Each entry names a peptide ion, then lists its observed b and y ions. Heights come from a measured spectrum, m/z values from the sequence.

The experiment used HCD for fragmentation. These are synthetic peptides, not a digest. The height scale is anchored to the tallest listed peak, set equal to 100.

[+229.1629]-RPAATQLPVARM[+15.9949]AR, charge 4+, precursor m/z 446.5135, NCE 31
{175.119, 20} <y1>
{193.639, 15} <b1++>
{246.156, 9} <y2>
{277.684, 2} <b3++>
{313.203, 4} <b4++>
{363.727, 11} <b5++>
{386.271, 4} <b1>
{393.191, 2} <y3>
{408.729, 20} <y7++>
{427.756, 100} <b6++>
{464.288, 11} <b11+++>
{465.271, 11} <y8++>
{466.594, 2} <y13+++>
{484.298, 98} <b7++>
{513.299, 4} <b12+++>
{529.300, 11} <y9++>
{532.824, 4} <b8++>
{536.978, 9} <b13+++>
{579.824, 11} <y10++>
{582.359, 11} <b9++>
{615.343, 9} <y11++>
{617.877, 7} <b10++>
{699.388, 7} <y13++>
{854.505, 7} <b6>
{967.589, 2} <b7>

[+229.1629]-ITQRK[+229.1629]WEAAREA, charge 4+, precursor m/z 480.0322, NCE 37
{343.254, 73} <b1>
{362.578, 9} <b5+++>
{364.734, 23} <b4++>
{375.199, 9} <y3>
{424.604, 9} <b6+++>
{444.302, 50} <b2>
{446.236, 55} <y4>
{467.619, 59} <b7+++>
{491.298, 45} <b8+++>
{514.977, 50} <b9+++>
{517.273, 100} <y5>
{525.625, 27} <y11+++>
{572.361, 23} <b3>
{595.330, 55} <y8++>
{646.315, 55} <y6>
{673.381, 5} <y9++>
{771.961, 9} <b9++>
{832.395, 32} <y7>

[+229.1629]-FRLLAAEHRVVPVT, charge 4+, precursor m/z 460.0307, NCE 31
{120.066, 27} <y1>
{267.173, 1} <b2++>
{316.187, 1} <y3>
{441.933, 21} <b9+++>
{451.295, 2} <b6++>
{474.956, 24} <b10+++>
{507.979, 100} <b11+++>
{515.816, 7} <b7++>
{540.330, 45} <b12+++>
{573.352, 23} <b13+++>
{761.464, 2} <b11++>

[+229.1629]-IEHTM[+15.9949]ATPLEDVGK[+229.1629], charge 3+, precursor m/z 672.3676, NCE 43
{305.182, 60} <b3++>
{343.254, 26} <b1>
{355.705, 79} <b4++>
{376.276, 27} <y1>
{388.721, 9} <y5++>
{429.223, 53} <b5++>
{433.297, 98} <y2>
{464.742, 14} <b6++>
{472.297, 100} <b2>
{515.265, 2} <b7++>
{532.366, 59} <y3>
{609.356, 51} <b3>
{647.393, 36} <y4>
{710.403, 17} <b4>
{776.435, 32} <y5>
{857.439, 7} <b5>
{889.519, 11} <y6>
{928.476, 2} <b6>
{986.572, 18} <y7>

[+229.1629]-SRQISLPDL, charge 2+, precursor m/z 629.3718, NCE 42
{132.102, 5} <y1>
{247.129, 23} <y2>
{317.202, 5} <b1>
{344.182, 72} <y3>
{357.727, 13} <b4++>
{401.243, 100} <b5++>
{457.266, 4} <y4>
{457.785, 26} <b6++>
{473.303, 22} <b2>
{506.311, 10} <b7++>
{563.825, 46} <b8++>
{601.362, 8} <b3>
{714.446, 7} <b4>
{785.440, 12} <y7>
{801.478, 35} <b5>
{914.562, 16} <b6>
{1126.642, 3} <b8>

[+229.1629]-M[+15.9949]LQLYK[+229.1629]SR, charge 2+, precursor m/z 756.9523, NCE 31
{175.119, 62} <y1>
{262.151, 20} <y2>
{377.206, 61} <b1>
{490.290, 22} <b2>
{512.311, 6} <y6++>
{568.853, 22} <y7++>
{618.348, 24} <b3>
{619.409, 16} <y3>
{669.896, 20} <b7++>
{731.432, 16} <b4>
{782.472, 43} <y4>
{894.496, 10} <b5>
{895.556, 45} <y5>
{1023.615, 65} <y6>
{1136.699, 100} <y7>

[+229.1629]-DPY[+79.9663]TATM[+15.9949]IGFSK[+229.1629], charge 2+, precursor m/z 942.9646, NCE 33
{345.197, 100} <b1>
{376.276, 8} <y1>
{463.308, 8} <y2>
{610.376, 4} <y3>
{667.398, 13} <y4>
{685.280, 2} <b3>
{770.870, 3} <y11++>
{780.482, 5} <y5>
{786.327, 1} <b4>
{857.364, 3} <b5>
{927.517, 1} <y6>
{958.412, 1} <b6>
{1028.565, 2} <y7>
{1540.732, 7} <y11>

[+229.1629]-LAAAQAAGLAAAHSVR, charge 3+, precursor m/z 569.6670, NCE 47
{175.119, 19} <y1>
{249.643, 8} <y4++>
{274.187, 4} <y2>
{285.161, 2} <y5++>
{320.680, 2} <y6++>
{343.254, 18} <b1>
{361.219, 13} <y3>
{414.291, 38} <b2>
{485.328, 100} <b3>
{498.278, 11} <y4>
{556.366, 72} <b4>
{569.315, 13} <y5>
{640.353, 16} <y6>
{684.424, 43} <b5>
{711.390, 23} <y7>
{755.461, 14} <b6>
{824.474, 4} <y8>
{826.498, 7} <b7>
{881.495, 14} <y9>
{883.520, 13} <b8>
{952.532, 7} <y10>
{1023.569, 3} <y11>

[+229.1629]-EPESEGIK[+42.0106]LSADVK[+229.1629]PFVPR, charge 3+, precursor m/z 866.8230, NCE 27
{175.119, 4} <y1>
{272.172, 18} <y2>
{359.213, 81} <b1>
{371.240, 5} <y3>
{486.813, 7} <y6++>
{536.347, 100} <y7++>
{571.301, 17} <b8++>
{585.308, 10} <b3>
{593.861, 6} <y8++>
{615.361, 28} <y5>
{629.379, 7} <y9++>
{672.340, 4} <b4>
{672.896, 8} <y10++>
{729.438, 7} <y11++>
{801.383, 12} <b5>
{814.490, 10} <y12++>
{899.543, 9} <y14++>
{971.488, 18} <b7>
{992.554, 22} <b14++>
{1007.580, 7} <y16++>
{1071.688, 5} <y7>
{1141.594, 6} <b8>
{1164.149, 10} <b17++>
{1527.774, 9} <b12>